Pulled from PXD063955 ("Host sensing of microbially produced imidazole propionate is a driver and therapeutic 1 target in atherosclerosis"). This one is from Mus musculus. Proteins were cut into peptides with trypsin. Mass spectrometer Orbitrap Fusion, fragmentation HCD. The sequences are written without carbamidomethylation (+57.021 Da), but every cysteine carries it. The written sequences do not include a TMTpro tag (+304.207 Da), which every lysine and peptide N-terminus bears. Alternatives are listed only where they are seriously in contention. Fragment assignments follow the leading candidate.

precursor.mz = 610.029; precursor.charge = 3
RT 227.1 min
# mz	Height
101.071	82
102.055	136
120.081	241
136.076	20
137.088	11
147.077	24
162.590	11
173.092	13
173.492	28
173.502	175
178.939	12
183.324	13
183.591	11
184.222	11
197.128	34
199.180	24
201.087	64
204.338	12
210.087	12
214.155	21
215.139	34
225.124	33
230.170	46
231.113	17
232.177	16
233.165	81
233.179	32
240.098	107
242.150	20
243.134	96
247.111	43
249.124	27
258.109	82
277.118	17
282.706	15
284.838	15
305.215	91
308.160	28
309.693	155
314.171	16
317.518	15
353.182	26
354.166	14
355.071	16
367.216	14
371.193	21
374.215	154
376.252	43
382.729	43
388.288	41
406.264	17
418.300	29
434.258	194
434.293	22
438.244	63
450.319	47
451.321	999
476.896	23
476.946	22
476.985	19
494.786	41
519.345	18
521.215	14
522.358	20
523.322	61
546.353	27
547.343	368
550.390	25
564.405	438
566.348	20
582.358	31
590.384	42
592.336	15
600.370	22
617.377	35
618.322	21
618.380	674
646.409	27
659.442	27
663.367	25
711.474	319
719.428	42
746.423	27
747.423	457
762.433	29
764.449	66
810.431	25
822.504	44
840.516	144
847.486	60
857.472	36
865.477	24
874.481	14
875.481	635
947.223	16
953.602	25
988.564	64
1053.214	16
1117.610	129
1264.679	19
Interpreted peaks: y1+ at 451.32, y2+ at 564.41, y2++ at 282.71, y3+ at 711.47, y4+ at 840.52, y5+ at 953.60, b1+ at 434.26, b2+ at 547.34, b3+ at 618.38, b4+ at 747.42, b5+ at 875.48, b6+ at 988.56, b7+ at 1117.61, b8+ at 1264.68, y1-NH3+ at 434.29, y4-H2O+ at 822.50, b3-H2O+ at 600.37, b5-H2O+ at 857.47, a1+ at 406.26, a2+ at 519.35, a3+ at 590.38, a4+ at 719.43, a5+ at 847.49, internal AE-CO at 173.09, internal AE at 201.09, internal QL-CO at 214.16, internal LE-CO at 215.14, internal LE-H2O at 225.12, internal EQ-H2O at 240.10, internal QL at 242.15, internal LE at 243.13, internal EF-CO at 249.12, internal EQ at 258.11, internal EF at 277.12, internal LAE at 314.17, internal EQL-H2O at 353.18, internal EQL at 371.19, Imm-Q at 101.07, Imm-E at 102.06, Imm-F at 120.08, tag ion at 305.22
Leading candidate: ELAEQLEFIK - 0.99
Chemical formula: C72[13C]14H140N14[15N]4O24; Matched intensity: 75%; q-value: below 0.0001; Source protein: Laminin subunit beta-1 (Lamb1, P02469); Position in protein: 1301-1310